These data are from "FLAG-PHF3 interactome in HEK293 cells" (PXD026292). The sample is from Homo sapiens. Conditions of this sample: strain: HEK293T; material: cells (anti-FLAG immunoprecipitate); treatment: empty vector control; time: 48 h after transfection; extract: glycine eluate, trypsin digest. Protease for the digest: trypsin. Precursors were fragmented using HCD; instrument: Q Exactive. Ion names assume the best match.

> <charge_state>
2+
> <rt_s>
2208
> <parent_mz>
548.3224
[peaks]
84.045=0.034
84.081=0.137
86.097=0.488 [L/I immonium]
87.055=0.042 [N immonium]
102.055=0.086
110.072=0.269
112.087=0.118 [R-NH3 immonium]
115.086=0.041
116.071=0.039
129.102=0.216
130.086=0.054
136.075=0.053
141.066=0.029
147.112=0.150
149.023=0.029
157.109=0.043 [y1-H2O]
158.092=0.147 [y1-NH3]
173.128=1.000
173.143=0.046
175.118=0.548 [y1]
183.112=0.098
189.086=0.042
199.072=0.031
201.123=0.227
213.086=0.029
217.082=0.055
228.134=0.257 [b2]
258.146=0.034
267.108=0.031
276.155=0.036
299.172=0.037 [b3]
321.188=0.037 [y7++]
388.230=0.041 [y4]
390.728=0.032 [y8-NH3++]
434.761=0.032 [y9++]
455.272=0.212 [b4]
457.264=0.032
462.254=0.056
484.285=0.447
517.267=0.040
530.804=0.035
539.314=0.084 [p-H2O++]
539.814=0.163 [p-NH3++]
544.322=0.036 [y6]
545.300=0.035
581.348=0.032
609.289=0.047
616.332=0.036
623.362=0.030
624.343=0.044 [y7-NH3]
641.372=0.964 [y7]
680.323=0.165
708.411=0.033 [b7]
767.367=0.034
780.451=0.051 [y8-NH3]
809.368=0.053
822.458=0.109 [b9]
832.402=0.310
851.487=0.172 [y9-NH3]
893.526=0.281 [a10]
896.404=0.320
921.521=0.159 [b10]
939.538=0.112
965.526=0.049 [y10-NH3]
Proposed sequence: LNARPGVGGVR
Conf.: near certain, 99%
Modifications: none
Elemental formula: C46H82N18O13
Calculated mass: 1094.6309 Da
Precursor error: -0.6 ppm
Bond coverage: 7 of 10
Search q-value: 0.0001
Residues the ladder does not order: L1-N2, G6-V7